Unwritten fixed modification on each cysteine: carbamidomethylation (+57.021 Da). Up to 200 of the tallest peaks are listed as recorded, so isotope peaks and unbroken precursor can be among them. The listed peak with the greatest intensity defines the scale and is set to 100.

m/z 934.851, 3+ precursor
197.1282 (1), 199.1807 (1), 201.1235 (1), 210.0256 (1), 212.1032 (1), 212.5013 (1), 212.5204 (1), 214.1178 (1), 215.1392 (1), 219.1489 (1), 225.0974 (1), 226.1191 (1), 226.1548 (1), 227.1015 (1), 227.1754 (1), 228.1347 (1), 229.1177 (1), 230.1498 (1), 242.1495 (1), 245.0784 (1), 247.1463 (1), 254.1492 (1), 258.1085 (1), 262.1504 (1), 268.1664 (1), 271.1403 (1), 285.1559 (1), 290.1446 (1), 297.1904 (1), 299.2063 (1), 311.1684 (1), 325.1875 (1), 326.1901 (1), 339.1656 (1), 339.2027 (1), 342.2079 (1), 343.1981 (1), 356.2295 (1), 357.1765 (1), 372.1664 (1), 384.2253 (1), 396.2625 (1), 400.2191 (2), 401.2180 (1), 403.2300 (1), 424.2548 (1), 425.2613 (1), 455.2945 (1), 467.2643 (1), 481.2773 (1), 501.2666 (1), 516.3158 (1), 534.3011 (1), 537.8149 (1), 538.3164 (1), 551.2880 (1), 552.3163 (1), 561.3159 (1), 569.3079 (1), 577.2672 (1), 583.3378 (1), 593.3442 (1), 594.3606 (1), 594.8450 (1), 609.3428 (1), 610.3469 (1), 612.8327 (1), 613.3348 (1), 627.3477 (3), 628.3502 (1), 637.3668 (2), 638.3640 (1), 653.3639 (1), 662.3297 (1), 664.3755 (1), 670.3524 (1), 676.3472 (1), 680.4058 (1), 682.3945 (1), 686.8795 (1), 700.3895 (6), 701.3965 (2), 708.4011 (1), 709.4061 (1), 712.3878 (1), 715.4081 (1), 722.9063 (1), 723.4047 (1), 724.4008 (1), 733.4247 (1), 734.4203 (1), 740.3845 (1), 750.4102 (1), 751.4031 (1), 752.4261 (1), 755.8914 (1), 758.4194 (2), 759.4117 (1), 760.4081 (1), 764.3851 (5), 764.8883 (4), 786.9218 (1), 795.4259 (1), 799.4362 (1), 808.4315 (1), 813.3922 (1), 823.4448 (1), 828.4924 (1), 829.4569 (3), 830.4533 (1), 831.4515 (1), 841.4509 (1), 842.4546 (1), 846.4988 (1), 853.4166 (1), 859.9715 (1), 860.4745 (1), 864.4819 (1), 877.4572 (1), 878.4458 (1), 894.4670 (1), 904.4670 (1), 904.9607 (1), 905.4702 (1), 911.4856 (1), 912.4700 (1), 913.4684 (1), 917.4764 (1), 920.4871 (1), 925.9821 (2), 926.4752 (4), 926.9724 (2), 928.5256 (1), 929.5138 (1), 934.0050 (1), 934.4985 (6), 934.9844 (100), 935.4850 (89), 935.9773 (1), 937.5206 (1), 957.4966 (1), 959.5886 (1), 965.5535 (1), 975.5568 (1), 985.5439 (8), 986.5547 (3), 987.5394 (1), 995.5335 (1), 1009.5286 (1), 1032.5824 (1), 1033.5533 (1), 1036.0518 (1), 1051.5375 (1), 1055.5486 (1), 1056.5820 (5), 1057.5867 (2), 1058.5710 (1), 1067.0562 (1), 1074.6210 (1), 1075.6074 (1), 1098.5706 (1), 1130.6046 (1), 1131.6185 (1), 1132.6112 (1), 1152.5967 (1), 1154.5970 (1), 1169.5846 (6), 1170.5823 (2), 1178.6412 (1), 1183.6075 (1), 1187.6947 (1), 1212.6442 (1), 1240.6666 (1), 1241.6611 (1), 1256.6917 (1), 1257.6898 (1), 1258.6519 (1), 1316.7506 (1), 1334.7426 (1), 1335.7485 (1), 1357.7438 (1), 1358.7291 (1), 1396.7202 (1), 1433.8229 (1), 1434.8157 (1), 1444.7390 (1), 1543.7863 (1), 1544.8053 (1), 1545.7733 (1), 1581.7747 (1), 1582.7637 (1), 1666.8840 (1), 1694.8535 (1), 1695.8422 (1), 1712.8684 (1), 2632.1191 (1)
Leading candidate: VFTKGTVLLDLQ[Deamidated]ETSLAGVANQLLDR
Match confidence: 55%
Next best: VFTKGTVLLDLQETSLAGVANQLLDR selected as M+1 (confidence 45%)
A deamidated peptide is hard to tell from a heavier isotope of the unmodified one.
Organism: Homo sapiens
Precursor neutral mass: 2801.531 Da
Assigned peaks, assuming the first:
219.1489,a2
228.1347,internal-AGV
242.1495,internal-LAG
247.1463,b2
285.1559,internal-VAN
290.1446,y2
403.2300,y3
516.3158,y4
537.8149,b10++
538.3164,b10++ isotope
594.3606,b11++
627.3477,y5-NH3
628.3502,y5-NH3 isotope
715.4081,b7-H2O
723.4047,b13++
733.4247,b7
758.4194,y6
808.4315,y15++
828.4924,b8-H2O
829.4569,y7
830.4533,y7 isotope
831.4515,y7 2nd isotope
846.4988,b8
911.4856,y8-NH3
928.5256,y8
929.5138,b18-NH3++
959.5886,b9
985.5439,y9
986.5547,y9 isotope
987.5394,b19++
1056.5820,y10
1057.5867,y10 isotope
1074.6210,b10
1187.6947,b11
1256.6917,y12
1257.6898,y12 isotope
1316.7506,b12
1357.7438,y13

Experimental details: Material from Homo sapiens was analysed. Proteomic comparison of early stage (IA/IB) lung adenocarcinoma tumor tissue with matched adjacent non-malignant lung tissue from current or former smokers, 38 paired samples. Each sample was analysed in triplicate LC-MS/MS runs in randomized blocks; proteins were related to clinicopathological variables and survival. The sample: material: lung tissue; clinical group: lung adenocarcinoma tumor; method: nanoLC-MS/MS, Q Exactive Plus, data-dependent, label-free. Proteins were cut into peptides with trypsin. Ions fragmented via HCD.